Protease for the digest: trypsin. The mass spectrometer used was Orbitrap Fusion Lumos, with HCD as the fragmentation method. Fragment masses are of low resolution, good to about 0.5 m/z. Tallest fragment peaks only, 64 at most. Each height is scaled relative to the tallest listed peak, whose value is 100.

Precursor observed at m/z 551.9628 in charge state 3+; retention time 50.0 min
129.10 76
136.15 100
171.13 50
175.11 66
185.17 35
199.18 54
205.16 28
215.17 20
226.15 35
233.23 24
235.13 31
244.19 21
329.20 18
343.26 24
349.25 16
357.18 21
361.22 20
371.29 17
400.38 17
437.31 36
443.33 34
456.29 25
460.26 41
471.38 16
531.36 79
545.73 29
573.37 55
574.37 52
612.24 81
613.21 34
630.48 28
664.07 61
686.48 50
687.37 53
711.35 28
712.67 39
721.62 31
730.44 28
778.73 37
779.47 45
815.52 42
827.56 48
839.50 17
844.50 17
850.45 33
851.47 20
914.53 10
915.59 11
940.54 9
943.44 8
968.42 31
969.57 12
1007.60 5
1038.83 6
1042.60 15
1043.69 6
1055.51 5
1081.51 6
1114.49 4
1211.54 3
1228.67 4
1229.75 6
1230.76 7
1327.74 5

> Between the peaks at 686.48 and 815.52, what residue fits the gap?
The distance between the peaks is 129.04, which fits the residue mass of glutamate (E), 129.04.

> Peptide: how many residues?
13 amino acid residues.

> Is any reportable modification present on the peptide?
No, there is none to report.

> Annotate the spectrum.
y1 175.11 | y2 361.22 | y3 460.26 | y4 573.37 | y5 686.48 | y6 815.52 | y7 943.44 | y8 1042.60 | b2(2+) 136.15 | b5 612.24 | b6 711.35 | b7 839.50 | b8 968.42 | b9 1081.51 | y2-H2O 343.26 | a1 129.10 | b5 isotope 613.21 | b8 isotope 969.57 | y8 isotope 1043.69

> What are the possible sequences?
RNPEDVQEIIVWR - near certain

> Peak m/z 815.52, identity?
The signal at m/z 815.52 is annotated y6: the last 6 residues (EIIVWR), charge 1+.

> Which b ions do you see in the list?
b2, b5, b6, b7, b8 and b9.

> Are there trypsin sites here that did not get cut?
1, after R1.